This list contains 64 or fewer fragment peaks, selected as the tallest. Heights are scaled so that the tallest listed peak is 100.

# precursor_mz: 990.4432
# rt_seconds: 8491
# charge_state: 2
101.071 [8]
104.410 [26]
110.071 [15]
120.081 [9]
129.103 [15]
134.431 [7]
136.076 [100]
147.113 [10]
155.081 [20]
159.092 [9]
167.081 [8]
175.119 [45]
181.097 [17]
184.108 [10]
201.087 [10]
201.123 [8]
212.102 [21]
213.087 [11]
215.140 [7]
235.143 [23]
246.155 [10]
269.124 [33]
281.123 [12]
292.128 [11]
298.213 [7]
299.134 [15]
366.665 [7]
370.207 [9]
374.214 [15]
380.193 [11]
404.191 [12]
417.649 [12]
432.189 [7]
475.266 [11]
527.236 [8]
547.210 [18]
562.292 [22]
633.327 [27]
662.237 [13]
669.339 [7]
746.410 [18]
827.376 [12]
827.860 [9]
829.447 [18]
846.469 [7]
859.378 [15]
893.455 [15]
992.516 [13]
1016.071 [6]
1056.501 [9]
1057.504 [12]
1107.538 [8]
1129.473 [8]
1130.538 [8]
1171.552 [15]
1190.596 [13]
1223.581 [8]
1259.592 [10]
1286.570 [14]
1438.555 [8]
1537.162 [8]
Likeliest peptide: VYPGNYDDYM(ox)LASTQAR
Probability: 99%
Could also be: none in contention
Molecular formula: C86H126N22O30S; Calculated mass: 1978.8731 Da; Precursor mass error: -0.6 ppm; Share of listed intensity explained: 53%; Bond coverage: 12 of 16; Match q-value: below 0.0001; Protein's organism: Bordetella bronchiseptica; Precursor neutral mass: 1978.872 Da; Order taken from the database: V1-Y2, P3-Y6
Identified fragments:
101.071,imm Q
136.076,imm Y
175.119,y1
235.143,a2
246.155,y2
269.124,PGN internal
374.214,y3
432.189,YPGN internal
475.266,y4
547.210,PGNYD internal
562.292,y5
633.327,y6
662.237,PGNYDD internal
746.410,y7
827.376,y15-64^2+
829.447,y8-64
859.378,y15^2+
893.455,y8
992.516,y9-64
1056.501,y9
1107.538,y10-64
1171.552,y10
1286.570,y11

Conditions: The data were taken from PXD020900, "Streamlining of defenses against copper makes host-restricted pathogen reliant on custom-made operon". The sample analysed here came from Bordetella bronchiseptica. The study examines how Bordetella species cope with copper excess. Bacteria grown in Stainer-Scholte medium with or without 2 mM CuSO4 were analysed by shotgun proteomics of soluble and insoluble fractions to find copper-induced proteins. The sample: material: cells; medium: Stainer-Scholte medium. Proteolytic enzyme: trypsin. Spectra from Q Exactive.